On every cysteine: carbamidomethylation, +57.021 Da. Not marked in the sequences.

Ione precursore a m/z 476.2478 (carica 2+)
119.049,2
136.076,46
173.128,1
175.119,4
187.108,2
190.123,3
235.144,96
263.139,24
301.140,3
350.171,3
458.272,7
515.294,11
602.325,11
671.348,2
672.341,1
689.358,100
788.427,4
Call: YVSSGPSVR, very strong, 99%
Modified residues: none; Molecular formula: C41H66N12O14; Monoisotopic mass: 950.4821 Da; Precursor mass error: -1.2 ppm; Cleavages seen: 6 of 8; Residues the ladder does not order: P6-V8
Labelled peaks:
136.076	immonium Y
175.119	y1
187.108	internal VS
235.144	a2
263.139	b2
350.171	b3
458.272	y4
515.294	y5
602.325	y6
671.348	y7-H2O
689.358	y7
788.427	y8

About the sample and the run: The analysed material came from Homo sapiens. The technique used to fragment the peptides was HCD.